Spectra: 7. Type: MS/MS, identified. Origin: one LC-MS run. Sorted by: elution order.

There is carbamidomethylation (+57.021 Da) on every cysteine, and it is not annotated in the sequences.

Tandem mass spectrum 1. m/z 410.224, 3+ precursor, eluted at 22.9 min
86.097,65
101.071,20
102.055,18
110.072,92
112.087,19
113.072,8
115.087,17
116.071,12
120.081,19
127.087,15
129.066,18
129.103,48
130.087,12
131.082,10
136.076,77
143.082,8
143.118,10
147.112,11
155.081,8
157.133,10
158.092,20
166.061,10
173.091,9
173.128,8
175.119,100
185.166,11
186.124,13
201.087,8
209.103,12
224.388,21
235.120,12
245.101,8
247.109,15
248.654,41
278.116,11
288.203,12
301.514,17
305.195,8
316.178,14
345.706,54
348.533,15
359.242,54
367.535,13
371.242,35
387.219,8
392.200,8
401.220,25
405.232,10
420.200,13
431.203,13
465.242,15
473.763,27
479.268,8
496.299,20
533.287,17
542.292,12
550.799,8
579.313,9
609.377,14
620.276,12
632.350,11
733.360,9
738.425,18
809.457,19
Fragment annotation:
Imm-L/I 86.097
a2 101.071
Imm-E 102.055
Imm-H 110.072
Imm-R-NH3 112.087
GP-CO internal 127.087
b2 129.066
GP internal 155.081
a3 158.092
AE-CO internal 173.091
y1 175.119
AE internal 201.087
HA internal 209.103
PH internal 235.120
y4²⁺ 248.654
y2 288.203
y5²⁺ 305.195
y3 359.242
y10³⁺ 367.535
y7²⁺ 405.232
b5 420.200
y8-NH3²⁺ 465.242
y8²⁺ 473.763
y4-NH3 479.268
y4 496.299
y10-NH3²⁺ 542.292
y10²⁺ 550.799
y11²⁺ 579.313
y5 609.377
b7 620.276
b8 733.360
y6 738.425
y7 809.457
Plausible peptides:
1. AGGPHAEIHALR (prob. 0.99)
Cleavages seen: 10 of 11
Protein match: Riboflavin biosynthesis protein RibD (ribD, A0ABY6I236)
Protein positions: 50-61

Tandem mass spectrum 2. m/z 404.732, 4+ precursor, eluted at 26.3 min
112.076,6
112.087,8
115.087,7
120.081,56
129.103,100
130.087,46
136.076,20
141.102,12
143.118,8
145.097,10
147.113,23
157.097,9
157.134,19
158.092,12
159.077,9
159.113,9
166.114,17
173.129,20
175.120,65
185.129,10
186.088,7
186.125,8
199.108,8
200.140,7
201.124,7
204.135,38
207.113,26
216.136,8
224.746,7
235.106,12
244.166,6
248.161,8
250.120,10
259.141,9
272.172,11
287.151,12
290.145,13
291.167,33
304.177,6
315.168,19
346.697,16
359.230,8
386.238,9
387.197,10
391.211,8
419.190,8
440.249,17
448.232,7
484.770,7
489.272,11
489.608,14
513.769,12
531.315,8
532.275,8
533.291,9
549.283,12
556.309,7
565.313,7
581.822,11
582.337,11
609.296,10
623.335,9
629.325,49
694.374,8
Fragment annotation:
Imm-R-NH3 112.087
y1-NH3 158.092
y1 175.120
y2 290.145
y5²⁺ 315.168
y3 419.190
y4 532.275
y5 629.325
Plausible peptides:
1. TTASSKVAIKPLEDR (prob. 0.90)
Cleavages seen: 5 of 14
Protein match: Co-chaperonin GroES (groES, A0ABY6IA13)
Protein positions: 2-16

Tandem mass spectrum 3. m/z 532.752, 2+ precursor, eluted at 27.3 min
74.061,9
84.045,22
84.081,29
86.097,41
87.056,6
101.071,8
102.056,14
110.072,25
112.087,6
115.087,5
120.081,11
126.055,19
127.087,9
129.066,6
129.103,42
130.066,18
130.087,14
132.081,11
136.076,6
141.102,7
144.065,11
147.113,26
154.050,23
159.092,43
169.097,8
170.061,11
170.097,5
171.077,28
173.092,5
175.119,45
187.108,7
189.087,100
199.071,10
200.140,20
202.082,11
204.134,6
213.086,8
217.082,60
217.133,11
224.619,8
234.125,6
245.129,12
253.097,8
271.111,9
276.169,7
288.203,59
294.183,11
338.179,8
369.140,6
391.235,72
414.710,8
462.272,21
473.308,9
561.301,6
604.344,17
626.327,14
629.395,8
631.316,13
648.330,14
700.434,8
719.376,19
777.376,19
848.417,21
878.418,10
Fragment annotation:
Imm-E-H2O 84.045
Imm-K-NH3 84.081
Imm-E 102.056
Imm-F 120.081
y1-H2O 129.103
y1-NH3 130.087
y1 147.113
a2 189.087
b2-H2O 199.071
b2 217.082
y2-H2O 276.169
y2 294.183
y3 391.235
y4 462.272
y6 604.344
y7 719.376
y8 848.417
Plausible peptides:
1. SEEDAAAPFK (prob. 0.99)
Cleavages seen: 7 of 9

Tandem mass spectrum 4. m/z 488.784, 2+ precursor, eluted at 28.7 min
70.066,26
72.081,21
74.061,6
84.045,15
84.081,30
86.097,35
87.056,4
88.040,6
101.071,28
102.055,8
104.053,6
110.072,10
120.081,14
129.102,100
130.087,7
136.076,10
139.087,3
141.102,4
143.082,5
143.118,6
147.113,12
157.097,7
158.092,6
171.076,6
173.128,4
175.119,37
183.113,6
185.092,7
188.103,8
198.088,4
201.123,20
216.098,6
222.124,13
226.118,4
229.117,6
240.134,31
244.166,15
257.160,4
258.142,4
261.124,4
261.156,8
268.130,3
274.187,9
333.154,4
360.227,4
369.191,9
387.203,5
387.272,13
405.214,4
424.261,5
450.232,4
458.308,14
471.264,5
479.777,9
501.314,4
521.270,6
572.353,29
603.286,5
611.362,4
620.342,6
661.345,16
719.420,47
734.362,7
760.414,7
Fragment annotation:
Imm-V 72.081
Imm-E-H2O 84.045
Imm-K-NH3 84.081
Imm-L/I 86.097
Imm-N 87.056
a1 102.055
Imm-F 120.081
y1-NH3 158.092
y1 175.119
b2-H2O 240.134
y2-NH3 257.160
b2 258.142
y2 274.187
FNA internal 333.154
b3-H2O 387.203
y3 387.272
b3 405.214
y7²⁺ 424.261
y4 458.308
prec-H2O²⁺ 479.777
y5 572.353
y6 719.420
Plausible peptides:
1. EKFNALVR (prob. 0.99)
Cleavages seen: 7 of 7
Protein match: Transcription termination factor Rho (rho, A0ABY6IBZ3)
Protein positions: 369-376

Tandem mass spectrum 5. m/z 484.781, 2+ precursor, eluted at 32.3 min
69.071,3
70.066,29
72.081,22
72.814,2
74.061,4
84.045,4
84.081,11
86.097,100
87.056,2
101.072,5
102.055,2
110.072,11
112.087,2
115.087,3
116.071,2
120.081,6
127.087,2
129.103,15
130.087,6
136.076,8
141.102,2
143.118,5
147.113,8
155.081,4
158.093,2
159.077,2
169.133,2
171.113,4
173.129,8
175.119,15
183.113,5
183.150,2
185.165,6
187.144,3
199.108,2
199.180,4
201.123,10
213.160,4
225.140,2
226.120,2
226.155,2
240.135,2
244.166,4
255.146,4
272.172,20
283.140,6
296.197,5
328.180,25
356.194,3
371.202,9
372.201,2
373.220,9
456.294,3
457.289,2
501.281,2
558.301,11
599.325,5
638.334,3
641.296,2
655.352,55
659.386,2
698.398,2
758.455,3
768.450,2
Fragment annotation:
Imm-P 70.066
Imm-T 74.061
Imm-Q-NH3 84.045
Imm-L/I 86.097
Imm-Q 101.072
Imm-R-NH3 112.087
PG-CO internal 127.087
PG internal 155.081
y1-NH3 158.093
PT-CO internal 171.113
a2 173.129
y1 175.119
b2-H2O 183.113
PT internal 199.108
b2 201.123
QP internal 226.120
PGQ internal 283.140
b3-H2O 296.197
y6²⁺ 328.180
y3-NH3 356.194
y3 373.220
y4 501.281
y5 558.301
y6 655.352
Plausible peptides:
1. LSIPGQPTR (prob. 0.95)
Cleavages seen: 6 of 8
Protein match: Glucose-6-phosphate dehydrogenase assembly protein OpcA (opcA, A0ABY6I0U6)
Protein positions: 261-269

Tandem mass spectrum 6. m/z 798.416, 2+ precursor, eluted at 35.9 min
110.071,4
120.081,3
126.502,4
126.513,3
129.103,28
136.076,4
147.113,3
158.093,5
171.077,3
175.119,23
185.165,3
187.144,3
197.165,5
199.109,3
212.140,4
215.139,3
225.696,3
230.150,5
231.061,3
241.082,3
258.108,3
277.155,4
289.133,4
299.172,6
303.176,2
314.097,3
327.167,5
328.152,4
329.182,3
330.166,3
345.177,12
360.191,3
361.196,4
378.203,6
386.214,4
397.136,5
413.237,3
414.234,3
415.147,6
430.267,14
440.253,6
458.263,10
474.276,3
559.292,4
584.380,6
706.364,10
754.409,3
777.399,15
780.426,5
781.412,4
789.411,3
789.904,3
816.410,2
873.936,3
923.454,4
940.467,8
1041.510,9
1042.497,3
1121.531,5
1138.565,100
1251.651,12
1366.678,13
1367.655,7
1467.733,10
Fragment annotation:
Imm-F 120.081
Imm-Y 136.076
y1-NH3 158.093
y1 175.119
PT internal 199.109
b2-H2O 212.140
b2 230.150
y2 303.176
b3-H2O 327.167
b3-NH3 328.152
TDL internal 330.166
b3 345.177
a4 430.267
b4-H2O 440.253
b4 458.263
y4 559.292
y5 706.364
y6 777.399
prec-H2O²⁺ 789.411
prec-NH3²⁺ 789.904
y7 940.467
y8 1041.510
y9-NH3 1121.531
y9 1138.565
y10 1251.651
y11 1366.678
y12 1467.733
Plausible peptides:
1. KTDLPTYAFQQQR (prob. 0.99)
Cleavages seen: 11 of 12

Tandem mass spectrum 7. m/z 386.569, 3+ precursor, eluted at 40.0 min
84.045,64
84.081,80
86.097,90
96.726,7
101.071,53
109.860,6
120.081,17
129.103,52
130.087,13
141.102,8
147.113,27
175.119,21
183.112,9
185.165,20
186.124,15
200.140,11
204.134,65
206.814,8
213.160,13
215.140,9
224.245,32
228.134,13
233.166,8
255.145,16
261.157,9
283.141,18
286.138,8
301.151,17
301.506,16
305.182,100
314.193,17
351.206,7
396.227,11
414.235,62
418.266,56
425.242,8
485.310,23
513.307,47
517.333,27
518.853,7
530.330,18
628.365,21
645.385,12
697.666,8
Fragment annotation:
Imm-Q-NH3 84.045
Imm-K-NH3 84.081
Imm-L/I 86.097
Imm-Q 101.071
y1-H2O 129.103
y1-NH3 130.087
y1 147.113
LV-CO internal 185.165
b2 186.124
VQ-CO internal 200.140
y2 204.134
LV internal 213.160
IT internal 215.140
VQ internal 228.134
b3-H2O 283.141
GDL internal 286.138
b3 301.151
y3 305.182
y6-H2O²⁺ 314.193
b4-H2O 396.227
b4 414.235
y4 418.266
a5 485.310
b5 513.307
y5 517.333
y6-NH3 628.365
Plausible peptides:
1. KGDLVQVITGK (prob. 0.99)
Cleavages seen: 9 of 10
Protein match: Large ribosomal subunit protein uL24 (rplX, A0ABY6IDG6)
Protein positions: 5-15

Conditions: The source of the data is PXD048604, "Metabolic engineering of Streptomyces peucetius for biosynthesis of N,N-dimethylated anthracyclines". The sample material stems from Streptomyces peucetius subsp. caesius. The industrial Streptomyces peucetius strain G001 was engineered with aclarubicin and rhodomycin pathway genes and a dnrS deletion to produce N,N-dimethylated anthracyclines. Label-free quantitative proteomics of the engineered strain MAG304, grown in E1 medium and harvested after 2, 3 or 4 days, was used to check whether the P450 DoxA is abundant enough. Proteins were proteolysed with trypsin. Spectra from Q Exactive HF, fragmentation method HCD.